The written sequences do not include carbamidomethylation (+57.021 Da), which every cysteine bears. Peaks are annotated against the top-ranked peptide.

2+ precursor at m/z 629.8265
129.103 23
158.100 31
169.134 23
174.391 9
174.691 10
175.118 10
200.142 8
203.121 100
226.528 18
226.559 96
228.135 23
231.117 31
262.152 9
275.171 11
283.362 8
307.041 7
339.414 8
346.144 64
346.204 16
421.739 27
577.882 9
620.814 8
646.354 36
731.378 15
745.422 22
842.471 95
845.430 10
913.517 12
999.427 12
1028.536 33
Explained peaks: 275.171 -> y3+, 346.204 -> y4+, 646.354 -> y8+, 745.422 -> y9+, 842.471 -> y10+, 421.739 -> y10++, 913.517 -> y11+, 1028.536 -> y12+, 231.117 -> b2+, 346.144 -> b3+, 129.103 -> y1-H2O+, 200.142 -> y2-H2O+, 203.121 -> a2+, 620.814 -> precursor-H2O++, 228.135 -> int. GVA
Hits:
#1 MVDAPVSGGVAGAK, probability 99%
PTMs: none | Chemical formula: C53H91N15O18S | Theoretical neutral mass: 1257.6387 Da | Intensity explained: 65% | Bonds covered: 7 of 13 | Observed mass: 1257.638 Da

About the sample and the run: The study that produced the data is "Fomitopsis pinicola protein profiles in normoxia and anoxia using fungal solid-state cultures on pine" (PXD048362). The sample is from Fomitopsis pinicola. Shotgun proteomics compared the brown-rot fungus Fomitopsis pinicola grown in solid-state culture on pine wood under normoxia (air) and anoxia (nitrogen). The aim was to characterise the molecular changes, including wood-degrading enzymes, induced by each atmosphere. The digest was prepared with trypsin. Which instrument? Orbitrap Exploris 480.